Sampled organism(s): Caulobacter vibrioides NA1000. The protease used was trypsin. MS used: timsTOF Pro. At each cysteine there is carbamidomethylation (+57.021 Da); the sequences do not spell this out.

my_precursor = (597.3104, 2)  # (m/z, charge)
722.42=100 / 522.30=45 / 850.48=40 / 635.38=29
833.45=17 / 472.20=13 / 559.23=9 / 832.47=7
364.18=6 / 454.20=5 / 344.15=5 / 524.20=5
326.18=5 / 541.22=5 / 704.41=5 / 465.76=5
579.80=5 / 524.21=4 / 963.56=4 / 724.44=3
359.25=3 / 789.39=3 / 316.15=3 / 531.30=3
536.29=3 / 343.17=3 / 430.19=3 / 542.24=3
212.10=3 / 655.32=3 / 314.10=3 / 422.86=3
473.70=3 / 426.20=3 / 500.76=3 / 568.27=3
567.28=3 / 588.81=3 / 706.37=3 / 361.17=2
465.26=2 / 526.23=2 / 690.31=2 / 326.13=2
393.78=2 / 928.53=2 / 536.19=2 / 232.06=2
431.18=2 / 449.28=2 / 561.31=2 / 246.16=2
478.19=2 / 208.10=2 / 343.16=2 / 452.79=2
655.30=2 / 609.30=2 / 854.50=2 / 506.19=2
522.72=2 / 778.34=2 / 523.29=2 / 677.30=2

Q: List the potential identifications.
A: DDLQSIYLAR
Posterior probability: 99%
Alternatives: none

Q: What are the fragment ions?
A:
722.42: y6
522.30: y4
850.48: y7
635.38: y5
833.45: y7-NH3
472.20: b4
559.23: b5
832.47: y7-H2O
364.18: internal SIY
454.20: b4-H2O
344.15: b3
541.22: b5-H2O
704.41: y6-H2O
963.56: y8
359.25: y3
316.15: a3
531.30: y9-NH3²⁺
326.13: b3-H2O
246.16: y2
655.30: b6-NH3

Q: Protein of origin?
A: TonB-dependent receptor SucA (CCNA_01194, A0A0H3C7C3), residues 286 to 295.